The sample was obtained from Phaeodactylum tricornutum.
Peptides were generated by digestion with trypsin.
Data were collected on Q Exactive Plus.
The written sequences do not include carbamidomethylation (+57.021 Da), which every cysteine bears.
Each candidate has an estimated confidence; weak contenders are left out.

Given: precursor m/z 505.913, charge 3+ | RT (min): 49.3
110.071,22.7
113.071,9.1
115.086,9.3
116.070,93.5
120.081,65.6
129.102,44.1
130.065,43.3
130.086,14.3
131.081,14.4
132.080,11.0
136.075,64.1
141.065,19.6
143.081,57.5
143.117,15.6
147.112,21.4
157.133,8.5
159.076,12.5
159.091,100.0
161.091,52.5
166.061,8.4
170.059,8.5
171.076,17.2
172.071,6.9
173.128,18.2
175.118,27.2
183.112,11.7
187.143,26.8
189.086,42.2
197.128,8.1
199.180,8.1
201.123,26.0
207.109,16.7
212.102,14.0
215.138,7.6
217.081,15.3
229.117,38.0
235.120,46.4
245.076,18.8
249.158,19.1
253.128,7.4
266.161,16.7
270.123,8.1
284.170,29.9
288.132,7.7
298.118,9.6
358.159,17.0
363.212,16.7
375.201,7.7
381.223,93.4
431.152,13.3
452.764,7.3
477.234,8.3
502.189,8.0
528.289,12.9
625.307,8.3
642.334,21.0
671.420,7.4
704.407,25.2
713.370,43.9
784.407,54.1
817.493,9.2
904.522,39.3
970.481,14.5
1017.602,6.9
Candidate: STLDEWAANFPHK
Assignment confidence: 0.99
Share of listed intensity explained: 47%
Backbone bonds with an ion: 9 of 12
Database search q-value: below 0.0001
From protein: Nitrate reductase (PHATRDRAFT_54983, B7G997)
Position in protein: 809-821
Peak assignments: y(1) 147.112, y(2) 284.170, y(3) 381.223, y(4) 528.289, y(5) 642.334, y(6) 713.370, y(7) 784.407, y(8) 970.481, b(2) 189.086, y(1)-H2O 129.102, y(1)-NH3 130.086, y(2)-H2O 266.161, y(3)-H2O 363.212, y(5)-NH3 625.307, y(8)-NH3++ 477.234, b(2)-H2O 171.076, a(2) 161.091, int. LDE 358.159, int. DEW 431.152, int. DEWA 502.189, immonium H 110.071, immonium F 120.081, immonium W 159.091